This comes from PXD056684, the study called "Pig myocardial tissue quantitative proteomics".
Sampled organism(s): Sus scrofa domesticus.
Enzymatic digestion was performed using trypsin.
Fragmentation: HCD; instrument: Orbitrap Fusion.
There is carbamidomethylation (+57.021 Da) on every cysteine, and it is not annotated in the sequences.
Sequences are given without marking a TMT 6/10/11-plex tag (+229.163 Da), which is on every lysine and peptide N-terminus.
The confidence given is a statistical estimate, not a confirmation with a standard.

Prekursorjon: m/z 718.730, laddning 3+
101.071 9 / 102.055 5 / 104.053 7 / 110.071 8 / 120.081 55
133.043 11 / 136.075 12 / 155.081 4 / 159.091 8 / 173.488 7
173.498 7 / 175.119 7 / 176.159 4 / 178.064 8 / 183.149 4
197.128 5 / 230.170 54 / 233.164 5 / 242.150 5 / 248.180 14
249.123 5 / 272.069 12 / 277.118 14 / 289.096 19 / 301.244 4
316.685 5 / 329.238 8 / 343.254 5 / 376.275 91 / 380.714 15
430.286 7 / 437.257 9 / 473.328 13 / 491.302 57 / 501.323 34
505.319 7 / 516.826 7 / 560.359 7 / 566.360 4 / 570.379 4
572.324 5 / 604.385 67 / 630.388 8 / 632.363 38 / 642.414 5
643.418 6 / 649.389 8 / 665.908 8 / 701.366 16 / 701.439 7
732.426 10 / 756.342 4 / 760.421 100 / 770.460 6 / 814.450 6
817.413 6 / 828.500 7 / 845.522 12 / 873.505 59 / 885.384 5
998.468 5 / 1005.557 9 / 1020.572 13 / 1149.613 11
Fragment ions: y1 +K = 376.275, y2 +D = 491.302, y3 +I = 604.385, y5 +QL = 845.522, y6 +C = 1005.557, b1 +V = 329.238, b2 +T = 430.286, b3 +A = 501.323, b4 +M = 632.363, b5 +Q = 760.421, b6 +L = 873.505, b7 +F = 1020.572, b8 +E = 1149.613, y5-NH3 = 828.500, a1 = 301.244, a3 = 473.328, a5 = 732.426, int QL = 242.150, int FE-CO = 249.123, int FE = 277.118, int CQ = 289.096, Q immonium = 101.071, E immonium = 102.055, M immonium = 104.053, F immonium = 120.081, C(cam) immonium = 133.043, intact tag = 230.170
Call: VTAMQLFECQLIDK (0.99)
Mods: only the fixed ones
Intensity explained: 73%
Bonds covered: 12 of 13
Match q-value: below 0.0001
Observed mass: 2153.168 Da
Order taken from the database: Q10-L11